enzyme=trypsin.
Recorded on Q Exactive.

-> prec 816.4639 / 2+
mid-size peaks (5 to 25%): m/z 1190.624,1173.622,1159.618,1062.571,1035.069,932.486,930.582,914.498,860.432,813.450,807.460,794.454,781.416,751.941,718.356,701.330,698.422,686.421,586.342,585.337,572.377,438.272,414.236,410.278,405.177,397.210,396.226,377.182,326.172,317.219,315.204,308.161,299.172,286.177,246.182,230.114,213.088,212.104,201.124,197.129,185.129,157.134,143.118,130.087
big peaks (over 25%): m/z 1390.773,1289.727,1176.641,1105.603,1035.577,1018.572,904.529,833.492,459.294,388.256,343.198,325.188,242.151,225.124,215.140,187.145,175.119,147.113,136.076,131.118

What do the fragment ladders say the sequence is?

The precursor has m/z 816.4639 and charge 2+, which gives a neutral mass of 1630.913 Da.

y ladder from the C-terminus, baseline water + proton = 19.018:
y1 147.113: +128.095 = K
y2 246.182: +99.069 = V
y3 317.219: +71.037 = A
y4 388.256: +71.037 = A
y5 459.294: +71.038 = A
y6 572.377: +113.083 = L/I
y7 686.421: +114.044 = N
y8 833.492: +147.071 = F
y9 904.529: +71.037 = A
y10 1018.572: +114.043 = N
y11 1105.603: +87.031 = S
y12 1176.641: +71.038 = A
y13 1289.727: +113.086 = L/I
y14 1390.773: +101.046 = T
MH+ - last y ion: 241.15 = a gap that may be L/I + Q (this step gives no order)

b ladder as read from the N-terminus, with a proton (1.007) as the base:
b2 242.151: +241.144 = a gap that may be L/I + Q (this step gives no order)
b3 343.198: +101.047 = T
b ion 1173.622: +830.424 = an open gap

That gives (241.144 Da)TLASNAFNLAAAVK; these steps do not settle the rest. L stands for leucine or isoleucine, which have the same mass.

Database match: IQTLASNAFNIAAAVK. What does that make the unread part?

IQ weighs 241.143, for the gap of 241.144.
Total: 1630.904 Da calculated, 1630.913 Da from the precursor.

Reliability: 99%
Identified fragments:
130.087: y1-17
147.113: y1
157.134: internal LA-28
185.129: internal LA
187.145: internal TL-28
197.129: internal TL-18
212.104: internal QT-18
215.140: internal TL
225.124: b2-17
230.114: internal QT
242.151: b2
246.182: y2
286.177: internal TLA
299.172: internal NIA
315.204: a3
317.219: y3
325.188: b3-18
326.172: b3-17
343.198: b3
388.256: y4
414.236: internal QTLA
438.272: b4-18
459.294: y5
572.377: y6
686.421: y7
781.416: b8-18
807.460: precursor-18^2
833.492: y8
904.529: y9
1018.572: y10
1105.603: y11
1159.618: y12-17
1173.622: b11
1176.641: y12
1289.727: y13
1390.773: y14